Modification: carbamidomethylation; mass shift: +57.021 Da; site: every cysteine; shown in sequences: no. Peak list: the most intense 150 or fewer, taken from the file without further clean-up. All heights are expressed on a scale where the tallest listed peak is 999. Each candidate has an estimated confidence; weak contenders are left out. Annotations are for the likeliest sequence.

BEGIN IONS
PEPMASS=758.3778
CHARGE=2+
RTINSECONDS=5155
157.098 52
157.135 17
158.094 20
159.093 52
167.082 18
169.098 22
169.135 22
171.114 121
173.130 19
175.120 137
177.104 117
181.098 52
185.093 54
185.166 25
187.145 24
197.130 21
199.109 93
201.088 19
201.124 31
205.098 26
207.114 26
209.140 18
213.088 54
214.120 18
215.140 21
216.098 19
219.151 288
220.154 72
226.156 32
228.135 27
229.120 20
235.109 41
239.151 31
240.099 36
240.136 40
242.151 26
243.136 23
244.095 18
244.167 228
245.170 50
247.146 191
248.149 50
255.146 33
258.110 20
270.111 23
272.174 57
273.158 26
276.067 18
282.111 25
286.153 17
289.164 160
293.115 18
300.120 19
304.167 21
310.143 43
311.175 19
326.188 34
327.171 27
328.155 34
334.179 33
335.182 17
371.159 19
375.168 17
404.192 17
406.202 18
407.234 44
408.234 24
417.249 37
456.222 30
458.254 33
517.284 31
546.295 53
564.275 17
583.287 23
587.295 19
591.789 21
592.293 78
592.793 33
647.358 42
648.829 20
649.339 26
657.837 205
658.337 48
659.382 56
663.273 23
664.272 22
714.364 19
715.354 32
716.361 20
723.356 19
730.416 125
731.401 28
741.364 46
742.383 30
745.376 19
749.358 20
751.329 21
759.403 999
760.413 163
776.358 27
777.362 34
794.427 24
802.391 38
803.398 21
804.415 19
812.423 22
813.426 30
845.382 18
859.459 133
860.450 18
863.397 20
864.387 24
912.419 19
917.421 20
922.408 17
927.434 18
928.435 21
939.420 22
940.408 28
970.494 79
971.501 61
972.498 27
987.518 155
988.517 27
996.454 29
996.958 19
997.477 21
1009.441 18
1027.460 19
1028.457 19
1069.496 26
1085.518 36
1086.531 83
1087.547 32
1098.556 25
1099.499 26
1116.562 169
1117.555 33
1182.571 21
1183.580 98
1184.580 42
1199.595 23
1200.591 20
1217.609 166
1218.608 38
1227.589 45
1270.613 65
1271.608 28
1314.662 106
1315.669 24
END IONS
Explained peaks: 244.167 y_2 +PK; 407.234 y_3 +Y; 812.423 y_6 +YEL; 970.494 y_8 +GT; 1085.518 y_9 +D; 1182.571 y_10 +P; 591.789 y_10^2+; 247.146 b_2 +VF; 334.179 b_3 +S; 996.454 b_9; 226.156 y_2-H2O; 794.427 y_6-H2O; 583.287 y_10-NH3^2+; 219.151 a_2; 749.358 parent-H2O^2+; 220.154 a_2 isotope; 245.170 y_2 isotope; 248.149 b_2 isotope; 335.182 b_3 isotope; 408.234 y_3 isotope; 971.501 y_8 isotope; 972.498 y_8 2nd isotope
Leading candidate: VFSPDGTYELYPK (prob. 0.99)
Modified residues: none
Elemental formula: C72H102N14O22
Error: +7.7 ppm
Bond coverage: 8 of 12
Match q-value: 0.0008
Organism: Bombyx mori
Order not fixed by the main ion series: V1-F2, G6-T7, Y8-E9, P12-K13

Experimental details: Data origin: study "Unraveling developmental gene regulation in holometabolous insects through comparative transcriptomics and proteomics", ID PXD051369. Organism(s): Bombyx mori. Experimental condition: material: whole animal; time: egg, freshly laid (white); stage: egg. Cleaved with trypsin. MS2 spectra: HCD, acquired on Orbitrap Exploris 480.